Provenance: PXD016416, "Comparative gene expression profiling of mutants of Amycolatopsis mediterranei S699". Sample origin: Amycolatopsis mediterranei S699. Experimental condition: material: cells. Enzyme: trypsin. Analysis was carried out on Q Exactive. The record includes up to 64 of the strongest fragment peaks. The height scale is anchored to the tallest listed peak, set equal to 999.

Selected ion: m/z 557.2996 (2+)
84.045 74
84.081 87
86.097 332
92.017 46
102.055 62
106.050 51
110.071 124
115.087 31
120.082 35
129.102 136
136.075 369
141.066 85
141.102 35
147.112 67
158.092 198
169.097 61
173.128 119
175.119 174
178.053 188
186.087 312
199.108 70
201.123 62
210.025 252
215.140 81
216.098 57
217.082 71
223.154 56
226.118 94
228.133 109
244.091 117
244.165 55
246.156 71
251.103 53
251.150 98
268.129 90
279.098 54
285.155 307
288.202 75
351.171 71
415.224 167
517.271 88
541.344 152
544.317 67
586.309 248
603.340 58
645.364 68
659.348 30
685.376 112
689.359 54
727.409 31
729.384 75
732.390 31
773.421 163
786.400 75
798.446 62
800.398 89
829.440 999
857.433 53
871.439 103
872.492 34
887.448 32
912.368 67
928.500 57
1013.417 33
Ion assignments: y1 175.119, y5 603.340, y6 732.390, y7 829.440, y7(2+) 415.224, y8 928.500, b2 186.087, b3 285.155, b3-NH3 268.129, a2 158.092, internal SL-CO 173.128, internal SL 201.123, internal ES 217.082, Imm-E-H2O 84.045, Imm-L/I 86.097, Imm-E 102.055
Sequences that fit:
* NAVPEESLVR 99%
Modifications: none; Chemical formula: C47H80N14O17; Calculated monoisotopic mass: 1112.5826 Da; Precursor error: +1.8 ppm; Backbone bonds with an ion: 5 of 9; Protein: Pyridoxamine 5'-phosphate oxidase (RAM_14175, A0A9R0U872); Precursor neutral mass: 1112.585 Da; Order not fixed by the main ion series: N1-A2, E6-V9